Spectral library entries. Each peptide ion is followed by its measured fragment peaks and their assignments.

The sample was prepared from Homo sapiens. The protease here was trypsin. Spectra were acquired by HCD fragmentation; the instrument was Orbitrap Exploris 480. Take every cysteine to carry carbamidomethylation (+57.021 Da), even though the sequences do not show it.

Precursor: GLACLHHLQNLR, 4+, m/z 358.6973
120.080 11
129.101 10
143.118 100 a2
171.113 12 b2
175.120 10 y1
204.078 9 int. AC-CO
215.048 14
232.074 19 int. AC
234.124 7
246.128 9
251.149 16 int. LH
390.728 31 y6²⁺
391.870 9
397.545 18 y9³⁺
402.244 16 y3
411.183 8 int. CLH
415.882 8
421.225 26 y10³⁺
459.257 41 y7²⁺
515.799 29 y8²⁺
530.306 16 y4
595.814 38 y9²⁺
619.274 9
643.387 28 y5
644.400 9
780.442 47 y6
808.832 8
Certainty: 0.99